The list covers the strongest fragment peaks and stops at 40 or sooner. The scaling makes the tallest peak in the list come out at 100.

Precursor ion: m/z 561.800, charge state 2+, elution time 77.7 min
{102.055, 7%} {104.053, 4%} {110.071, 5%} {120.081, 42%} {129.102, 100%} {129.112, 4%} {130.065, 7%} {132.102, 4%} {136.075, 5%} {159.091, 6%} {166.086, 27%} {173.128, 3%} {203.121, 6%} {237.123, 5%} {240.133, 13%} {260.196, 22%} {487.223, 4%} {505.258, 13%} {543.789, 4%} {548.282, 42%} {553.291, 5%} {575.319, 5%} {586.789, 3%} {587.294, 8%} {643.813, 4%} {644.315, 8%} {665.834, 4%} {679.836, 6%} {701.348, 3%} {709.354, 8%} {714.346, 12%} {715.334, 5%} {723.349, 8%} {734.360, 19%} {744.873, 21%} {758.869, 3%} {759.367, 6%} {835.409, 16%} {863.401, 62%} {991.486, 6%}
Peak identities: 102.055 is imm E; 129.112 is a1+; 132.102 is y1+; 136.075 is imm Y; 159.091 is imm W; 260.196 is y2+; 548.282 is b4+; 553.291 is parent-NH3++; 575.319 is y4+; 734.360 is b5+; 835.409 is a6+; 863.401 is b6+; 991.486 is b7+
Peptide: RYIDWEKL (prob. 99%)
Chemical formula: C53H79N13O14; Calculated mass: 1121.5869 Da; Intensity explained: 38%; Bond coverage: 4 of 7; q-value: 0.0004; Neutral mass: 1121.585 Da

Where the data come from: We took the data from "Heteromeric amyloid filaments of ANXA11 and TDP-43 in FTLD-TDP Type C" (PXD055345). The sample was prepared from Homo sapiens. Experimental condition: material: prefrontal cortex, sarkosyl-insoluble filament extract; clinical group: FTLD-TDP type C; extract: sarkosyl-insoluble, chymotrypsin digest; fraction: 5. Protein digestion was performed with chymotrypsin. The fragmentation method was HCD, and the measurements were made on Q Exactive Plus.